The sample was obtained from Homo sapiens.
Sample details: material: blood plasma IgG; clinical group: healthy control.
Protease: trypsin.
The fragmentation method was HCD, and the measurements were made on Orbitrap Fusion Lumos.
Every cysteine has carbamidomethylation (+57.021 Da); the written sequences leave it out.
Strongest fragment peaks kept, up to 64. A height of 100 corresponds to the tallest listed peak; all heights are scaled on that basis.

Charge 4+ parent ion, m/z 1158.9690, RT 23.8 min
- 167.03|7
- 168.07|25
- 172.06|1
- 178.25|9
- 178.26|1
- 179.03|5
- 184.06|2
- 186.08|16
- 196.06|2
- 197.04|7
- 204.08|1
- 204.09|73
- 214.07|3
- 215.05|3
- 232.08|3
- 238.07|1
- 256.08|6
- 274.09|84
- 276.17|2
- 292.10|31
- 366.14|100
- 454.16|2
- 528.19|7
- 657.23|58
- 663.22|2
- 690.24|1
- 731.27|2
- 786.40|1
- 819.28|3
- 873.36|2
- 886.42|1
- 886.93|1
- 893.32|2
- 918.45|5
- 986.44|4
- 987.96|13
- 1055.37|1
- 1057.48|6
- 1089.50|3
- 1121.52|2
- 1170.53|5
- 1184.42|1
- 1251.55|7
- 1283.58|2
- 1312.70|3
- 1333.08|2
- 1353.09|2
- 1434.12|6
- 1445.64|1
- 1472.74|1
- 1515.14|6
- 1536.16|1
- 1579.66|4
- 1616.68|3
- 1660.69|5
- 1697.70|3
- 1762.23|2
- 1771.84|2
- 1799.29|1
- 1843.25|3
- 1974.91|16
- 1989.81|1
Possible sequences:
#1 VCQDCPLLAPLN(+2861.00)DTR | 90%
Chemical formula: C182H298N30O104S2 | Theoretical neutral mass: 4631.8394 Da | Bond coverage: 5 of 14 | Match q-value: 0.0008 | Precursor neutral mass: 4631.847 Da | Stretches of unproven order: V1-C5, P6-L7, P10-D13, T14-R15
Fragment assignments: 168.07: HexNAc-2H2O, 186.08: HexNAc-H2O, 204.09: HexNAc, 274.09: NeuAc-H2O, 276.17: y(2), 292.10: NeuAc, 366.14: HexHexNAc, 528.19: Hex2HexNAc, 657.23: HexHexNAcNeuAc, 663.22: b(5), 786.40: y(7), 873.36: b(7), 886.42: Y0 2+, 986.44: b(8), 987.96: Y1 2+, 1057.48: b(9), 1089.50: Y2 2+, 1170.53: Y3 2+, 1251.55: Y4 2+, 1771.84: Y0, 1974.91: Y1